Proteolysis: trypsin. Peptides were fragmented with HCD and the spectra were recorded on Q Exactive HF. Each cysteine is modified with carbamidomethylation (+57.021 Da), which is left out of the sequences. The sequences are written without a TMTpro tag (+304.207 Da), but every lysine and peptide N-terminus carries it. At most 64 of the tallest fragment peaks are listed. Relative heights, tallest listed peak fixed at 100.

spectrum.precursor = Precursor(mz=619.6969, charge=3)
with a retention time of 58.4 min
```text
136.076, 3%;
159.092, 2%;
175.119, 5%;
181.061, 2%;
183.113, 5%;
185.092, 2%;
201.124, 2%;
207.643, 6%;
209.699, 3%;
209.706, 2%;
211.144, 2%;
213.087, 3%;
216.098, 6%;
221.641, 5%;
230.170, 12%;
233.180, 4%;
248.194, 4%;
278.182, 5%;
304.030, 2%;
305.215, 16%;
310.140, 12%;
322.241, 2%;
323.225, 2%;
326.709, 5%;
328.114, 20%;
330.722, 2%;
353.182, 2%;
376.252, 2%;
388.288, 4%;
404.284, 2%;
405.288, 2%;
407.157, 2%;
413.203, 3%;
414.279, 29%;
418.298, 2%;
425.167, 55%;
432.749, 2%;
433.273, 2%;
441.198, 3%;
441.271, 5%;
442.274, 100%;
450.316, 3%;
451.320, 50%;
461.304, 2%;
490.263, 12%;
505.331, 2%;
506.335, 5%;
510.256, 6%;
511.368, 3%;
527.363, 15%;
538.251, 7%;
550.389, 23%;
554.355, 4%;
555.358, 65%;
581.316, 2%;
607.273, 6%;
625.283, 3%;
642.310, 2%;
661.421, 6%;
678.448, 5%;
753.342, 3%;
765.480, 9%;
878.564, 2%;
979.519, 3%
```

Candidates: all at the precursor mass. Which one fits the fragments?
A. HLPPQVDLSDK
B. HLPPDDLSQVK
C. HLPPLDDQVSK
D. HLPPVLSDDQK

B, peptide HLPPDDLSQVK. Matches among the b and y ions: 6 for A, 13 for B, 7 for C and 6 for D.

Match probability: 99%
Ion assignments:
442.27  b1
555.36  b2
425.17  int(PPDD)
451.32  y1
414.28  a1
550.39  y2
328.11  int(PDD)
305.22  cleaved tag
527.36  a2
490.26  b6(2+)
310.14  int(PPD)
765.48  y4
538.25  int(PPDDL)
216.10  int(SQ)
661.42  y3-17
326.71  b3(2+)
278.18  b2(2+)
183.11  int(LS-18)
678.45  y3
221.64  b1(2+)
213.09  int(PD)
625.28  int(PPDDLS)
979.52  b6
441.20  int(PDDL)
201.12  int(LS)
432.75  b5(2+)
581.32  b8-18(2+)
185.09  int(PD-28)
211.14  int(LP)
878.56  y5